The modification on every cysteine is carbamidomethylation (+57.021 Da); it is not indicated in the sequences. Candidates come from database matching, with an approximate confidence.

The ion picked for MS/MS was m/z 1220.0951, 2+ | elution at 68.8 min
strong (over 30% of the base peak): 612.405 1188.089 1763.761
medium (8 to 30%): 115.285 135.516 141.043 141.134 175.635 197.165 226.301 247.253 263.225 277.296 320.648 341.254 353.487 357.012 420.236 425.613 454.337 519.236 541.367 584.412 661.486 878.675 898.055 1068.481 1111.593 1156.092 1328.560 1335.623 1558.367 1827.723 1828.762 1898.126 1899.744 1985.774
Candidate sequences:
- KVIISAPSEDAPM[Oxidation]YVM[Oxidation]GVNEEK | probable
Modifications: oxidation on M13 and oxidation on M16; Elemental formula: C105H171N25O37S2; Theoretical neutral mass: 2438.1709 Da; Bonds covered: 6 of 21; Observed mass: 2438.176 Da; Order not shown by the fragments: K1-I3, P7-A11, P12-V18, N19-K22
Assigned peaks:
precursor-CH4SO^2	1188.09
b(6)	612.41
y(16)-CH4SO	1763.76
y(4)	519.24
b(11)	1111.59
b(5)	541.37
b(4)	454.34
y(12)-CH4SO	1335.62
b(3)	341.25
a(6)	584.41

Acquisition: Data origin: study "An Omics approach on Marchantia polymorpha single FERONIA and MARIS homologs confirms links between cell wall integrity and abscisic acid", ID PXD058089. This one is from Marchantia polymorpha. The sample: run type: fraction series; material: thallus with rhizoids; pooled conditions: Tak-1, Tak-2, Mpfer-1, Mpmri-1; extract: strong cation exchange fractionation; fraction: SCX fraction 6. The enzyme used for digestion was trypsin. Instrument: Q Exactive Plus, HCD.